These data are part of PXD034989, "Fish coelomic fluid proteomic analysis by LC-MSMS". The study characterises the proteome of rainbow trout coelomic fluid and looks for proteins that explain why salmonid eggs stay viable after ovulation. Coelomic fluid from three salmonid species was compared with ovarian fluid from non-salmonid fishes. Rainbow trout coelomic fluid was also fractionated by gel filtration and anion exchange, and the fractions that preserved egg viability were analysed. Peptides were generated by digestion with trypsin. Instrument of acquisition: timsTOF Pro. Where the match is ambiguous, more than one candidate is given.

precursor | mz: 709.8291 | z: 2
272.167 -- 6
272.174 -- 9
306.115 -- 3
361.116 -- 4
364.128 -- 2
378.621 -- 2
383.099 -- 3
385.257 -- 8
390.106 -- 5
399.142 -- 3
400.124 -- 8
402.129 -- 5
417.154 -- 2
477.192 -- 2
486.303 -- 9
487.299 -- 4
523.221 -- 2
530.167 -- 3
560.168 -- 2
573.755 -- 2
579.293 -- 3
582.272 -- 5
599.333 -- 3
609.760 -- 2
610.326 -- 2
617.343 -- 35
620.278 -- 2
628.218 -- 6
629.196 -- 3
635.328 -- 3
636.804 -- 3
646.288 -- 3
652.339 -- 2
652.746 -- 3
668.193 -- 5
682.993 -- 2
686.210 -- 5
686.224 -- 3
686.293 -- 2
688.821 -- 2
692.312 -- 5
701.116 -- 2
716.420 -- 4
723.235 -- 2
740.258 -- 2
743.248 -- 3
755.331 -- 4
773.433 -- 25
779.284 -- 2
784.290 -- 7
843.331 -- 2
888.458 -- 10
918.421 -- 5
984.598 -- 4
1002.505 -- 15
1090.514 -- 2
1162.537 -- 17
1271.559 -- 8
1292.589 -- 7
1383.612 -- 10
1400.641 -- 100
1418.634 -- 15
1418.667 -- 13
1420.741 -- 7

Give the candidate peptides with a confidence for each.
QQC(cam)NDGVMTLPR 99%

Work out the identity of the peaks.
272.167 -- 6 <unknown>
272.174 -- 9 <y2+>
306.115 -- 3 <unknown>
361.116 -- 4 <unknown>
364.128 -- 2 <unknown>
378.621 -- 2 <unknown>
383.099 -- 3 <unknown>
385.257 -- 8 <y3+>
390.106 -- 5 <internal C(cam)ND>
399.142 -- 3 <b3-H2O+>
400.124 -- 8 <b3-NH3+>
402.129 -- 5 <unknown>
417.154 -- 2 <b3+>
477.192 -- 2 <unknown>
486.303 -- 9 <y4+>
487.299 -- 4 <unknown>
523.221 -- 2 <unknown>
530.167 -- 3 <unknown>
560.168 -- 2 <unknown>
573.755 -- 2 <unknown>
579.293 -- 3 <unknown>
582.272 -- 5 <unknown>
599.333 -- 3 <y5-H2O+>
609.760 -- 2 <unknown>
610.326 -- 2 <unknown>
617.343 -- 35 <y5+>
620.278 -- 2 <unknown>
628.218 -- 6 <b5-H2O+>
629.196 -- 3 <b5-NH3+>
635.328 -- 3 <unknown>
636.804 -- 3 <y11-H2O++>
646.288 -- 3 <unknown>
652.339 -- 2 <unknown>
652.746 -- 3 <unknown>
668.193 -- 5 <unknown>
682.993 -- 2 <unknown>
686.210 -- 5 <unknown>
686.224 -- 3 <b6-NH3+>
686.293 -- 2 <unknown>
688.821 -- 2 <unknown>
692.312 -- 5 <unknown>
701.116 -- 2 <unknown>
716.420 -- 4 <y6+>
723.235 -- 2 <unknown>
740.258 -- 2 <unknown>
743.248 -- 3 <unknown>
755.331 -- 4 <unknown>
773.433 -- 25 <y7+>
779.284 -- 2 <unknown>
784.290 -- 7 <unknown>
843.331 -- 2 <unknown>
888.458 -- 10 <y8+>
918.421 -- 5 <unknown>
984.598 -- 4 <unknown>
1002.505 -- 15 <y9+>
1090.514 -- 2 <unknown>
1162.537 -- 17 <y10+>
1271.559 -- 8 <unknown>
1292.589 -- 7 <unknown>
1383.612 -- 10 <unknown>
1400.641 -- 100 <unknown>
1418.634 -- 15 <unknown>
1418.667 -- 13 <unknown>
1420.741 -- 7 <unknown>

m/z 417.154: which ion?
m/z 417.154 = b3+; the first 3 residues (QQC), charge 1+.

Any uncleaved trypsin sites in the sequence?
There are none.

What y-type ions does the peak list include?
y2, y3, y4, y5, y6, y7, y8, y9 and y10.

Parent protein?
Sushi domain-containing protein (A0A8C1KM13, Cyprinus carpio), residues 164 to 175 (not unique: other genes encoding it, 1).